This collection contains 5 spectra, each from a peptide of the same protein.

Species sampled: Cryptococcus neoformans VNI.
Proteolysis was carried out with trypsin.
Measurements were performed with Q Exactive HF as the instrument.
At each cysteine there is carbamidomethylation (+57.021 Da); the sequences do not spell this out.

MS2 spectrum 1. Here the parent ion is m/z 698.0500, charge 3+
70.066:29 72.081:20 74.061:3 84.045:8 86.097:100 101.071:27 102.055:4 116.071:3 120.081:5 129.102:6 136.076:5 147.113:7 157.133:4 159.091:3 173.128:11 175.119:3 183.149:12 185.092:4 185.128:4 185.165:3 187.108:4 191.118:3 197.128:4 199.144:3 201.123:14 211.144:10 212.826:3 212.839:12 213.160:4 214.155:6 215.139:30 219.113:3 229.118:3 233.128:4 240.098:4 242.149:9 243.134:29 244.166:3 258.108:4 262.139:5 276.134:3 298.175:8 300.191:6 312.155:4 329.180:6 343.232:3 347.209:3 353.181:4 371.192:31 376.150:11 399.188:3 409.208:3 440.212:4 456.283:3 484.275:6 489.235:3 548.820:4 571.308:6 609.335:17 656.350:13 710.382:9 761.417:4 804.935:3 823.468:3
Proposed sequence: LEQLSPLPYDLLTPHLDK
Confidence in the match: 0.99
Lower-ranked matches: n/a
Marked peaks: 70.066: immonium P, 74.061: y1++, 84.045: immonium E-H2O, 86.097: immonium L/I, 101.071: immonium Q, 102.055: immonium E, 129.102: y1-H2O+, 136.076: immonium Y, 147.113: y1+, 173.128: internal LS-CO, 183.149: internal PL-CO, 185.092: internal SP, 201.123: internal LS, 211.144: internal PL, 214.155: internal QL-CO, 215.139: a2+, 229.118: internal DL, 240.098: internal EQ-H2O, 242.149: internal QL, 243.134: b2+, 258.108: internal EQ, 262.139: y2+, 298.175: internal LSP, 329.180: internal QLS, 353.181: b3-H2O+, 371.192: b3+, 376.150: internal PYD, 456.283: a4+, 484.275: b4+, 489.235: internal LPYD, 571.308: b5+, 609.335: y5+, 656.350: y11++, 710.382: y6+, 761.417: y13++, 804.935: y14++, 823.468: y7+

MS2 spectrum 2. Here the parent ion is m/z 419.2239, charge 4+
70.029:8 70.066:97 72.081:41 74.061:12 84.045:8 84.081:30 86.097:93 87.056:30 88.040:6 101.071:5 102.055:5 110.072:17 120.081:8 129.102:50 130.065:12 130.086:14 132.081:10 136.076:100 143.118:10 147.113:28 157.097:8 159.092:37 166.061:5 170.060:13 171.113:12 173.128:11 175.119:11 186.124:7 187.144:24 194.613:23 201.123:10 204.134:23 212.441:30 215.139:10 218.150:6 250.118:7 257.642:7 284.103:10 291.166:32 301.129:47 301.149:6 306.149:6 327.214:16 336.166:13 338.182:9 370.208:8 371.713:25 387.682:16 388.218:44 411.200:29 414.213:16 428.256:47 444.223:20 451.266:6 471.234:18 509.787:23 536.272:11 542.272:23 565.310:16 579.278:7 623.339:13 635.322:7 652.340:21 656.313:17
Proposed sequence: YHLGANYIRPTPSGK
Confidence in the match: 0.99
Lower-ranked matches: n/a
Marked peaks: 70.066: immonium P, 74.061: y1++, 84.081: immonium K-NH3, 86.097: immonium L/I, 87.056: immonium N, 110.072: immonium H, 129.102: y1-H2O+, 130.086: y1-NH3+, 136.076: immonium Y, 143.118: internal LG-CO, 147.113: y1+, 171.113: internal LG, 186.124: y2-H2O+, 194.613: y4++, 204.134: y2+, 291.166: y3+, 301.129: b2+, 370.208: y4-H2O+, 371.713: y7++, 388.218: y4+, 414.213: b3+, 428.256: y8++, 471.234: b4+, 509.787: y9++, 536.272: b9-NH3++, 542.272: b5+, 635.322: b11-NH3++, 656.313: b6+

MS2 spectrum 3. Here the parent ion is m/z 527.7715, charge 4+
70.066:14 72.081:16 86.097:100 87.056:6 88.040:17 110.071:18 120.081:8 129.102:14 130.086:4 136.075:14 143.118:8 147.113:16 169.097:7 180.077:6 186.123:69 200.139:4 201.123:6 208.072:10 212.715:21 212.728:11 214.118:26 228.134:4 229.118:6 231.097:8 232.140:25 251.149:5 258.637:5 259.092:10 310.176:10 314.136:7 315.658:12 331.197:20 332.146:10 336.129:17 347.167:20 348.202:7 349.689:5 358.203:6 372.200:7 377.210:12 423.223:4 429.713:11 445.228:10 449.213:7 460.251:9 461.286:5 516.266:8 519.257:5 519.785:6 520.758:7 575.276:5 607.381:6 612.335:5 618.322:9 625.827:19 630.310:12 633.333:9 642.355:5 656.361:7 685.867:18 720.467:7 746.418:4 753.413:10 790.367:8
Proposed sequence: GHHIANLDPLHISGADLDGR
Confidence in the match: 0.99
Lower-ranked matches: n/a
Marked peaks: 70.066: immonium P, 86.097: immonium L/I, 87.056: immonium N, 88.040: immonium D, 110.071: immonium H, 232.140: y2+, 258.637: b5++, 314.136: b3-H2O+, 315.658: b6++, 332.146: b3+, 347.167: y3+, 348.202: internal PLH, 372.200: b7++, 429.713: b8++, 445.228: b4+, 460.251: y4+, 461.286: internal PLHI, 516.266: b5+, 520.758: y10++, 575.276: y5+, 625.827: y12++, 630.310: b6+, 790.367: y8+

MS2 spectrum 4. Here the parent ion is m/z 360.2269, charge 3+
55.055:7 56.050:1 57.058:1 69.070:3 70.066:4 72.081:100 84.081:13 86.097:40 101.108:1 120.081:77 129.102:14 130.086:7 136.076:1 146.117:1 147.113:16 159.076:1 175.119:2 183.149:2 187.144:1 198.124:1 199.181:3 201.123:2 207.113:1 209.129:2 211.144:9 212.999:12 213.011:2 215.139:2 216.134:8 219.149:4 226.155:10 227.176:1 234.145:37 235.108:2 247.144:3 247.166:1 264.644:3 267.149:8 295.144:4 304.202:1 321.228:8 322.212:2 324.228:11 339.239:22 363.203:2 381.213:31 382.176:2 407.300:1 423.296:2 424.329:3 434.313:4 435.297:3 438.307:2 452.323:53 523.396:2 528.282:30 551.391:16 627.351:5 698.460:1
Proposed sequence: KPLIVFFSK
Confidence in the match: 0.99
Lower-ranked matches: n/a
Marked peaks: 70.066: immonium P, 72.081: immonium V, 84.081: immonium K-NH3, 86.097: immonium L/I, 101.108: a1+, 120.081: immonium F, 129.102: y1-H2O+, 130.086: y1-NH3+, 147.113: y1+, 183.149: internal PL-CO, 199.181: internal LI-CO, 207.113: internal FS-CO, 209.129: b2-NH3+, 211.144: internal PL, 216.134: y2-H2O+, 219.149: internal VF-CO, 226.155: b2+, 227.176: internal LI, 234.145: y2+, 235.108: internal FS, 247.144: internal VF, 264.644: y4++, 267.149: internal FF-CO, 295.144: internal FF, 321.228: b3-H2O+, 322.212: b3-NH3+, 324.228: internal PLI, 339.239: b3+, 363.203: y3-H2O+, 381.213: y3+, 382.176: internal FFS, 423.296: internal PLIV, 424.329: a4+, 434.313: b4-H2O+, 435.297: b4-NH3+, 452.323: b4+, 523.396: a5+, 528.282: y4+, 551.391: b5+, 627.351: y5+, 698.460: b6+

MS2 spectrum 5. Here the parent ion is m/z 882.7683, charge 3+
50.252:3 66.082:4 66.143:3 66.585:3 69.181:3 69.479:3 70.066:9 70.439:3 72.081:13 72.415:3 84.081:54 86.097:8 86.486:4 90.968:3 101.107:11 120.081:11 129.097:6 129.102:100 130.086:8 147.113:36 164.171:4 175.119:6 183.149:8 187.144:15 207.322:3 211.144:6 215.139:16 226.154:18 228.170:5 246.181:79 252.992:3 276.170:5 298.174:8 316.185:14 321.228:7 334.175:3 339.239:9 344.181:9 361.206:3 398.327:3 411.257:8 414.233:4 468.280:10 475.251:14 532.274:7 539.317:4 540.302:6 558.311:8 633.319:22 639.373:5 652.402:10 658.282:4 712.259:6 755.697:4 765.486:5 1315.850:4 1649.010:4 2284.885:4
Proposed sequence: KPIEAILNEFKGNEDAEDTGGGDVK
Confidence in the match: 0.99
Lower-ranked matches: n/a
Marked peaks: 70.066: immonium P, 72.081: immonium V, 84.081: immonium K-NH3, 86.097: immonium L/I, 101.107: a1+, 120.081: immonium F, 129.102: y1-H2O+, 130.086: y1-NH3+, 147.113: y1+, 183.149: internal PI-CO, 211.144: internal PI, 226.154: b2+, 228.170: y2-H2O+, 246.181: y2+, 276.170: internal FK, 321.228: b3-H2O+, 339.239: b3+, 344.181: y3-NH3+, 361.206: y3+, 468.280: b4+, 475.251: y5+, 532.274: y6+, 539.317: b5+, 633.319: y7+, 652.402: b6+, 765.486: b7+

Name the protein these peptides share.
2-oxoglutarate dehydrogenase, mitochondrial (CNAG_03674, J9VKN8).

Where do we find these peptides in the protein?
GHHIANLDPLHISGADLDGR (141-160), KPIEAILNEFKGNEDAEDTGGGDVK (323-347), YHLGANYIRPTPSGK (348-362), KPLIVFFSK (847-855), LEQLSPLPYDLLTPHLDK (925-942).

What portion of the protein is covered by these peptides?
9% of the protein: 87 of 1020 residues.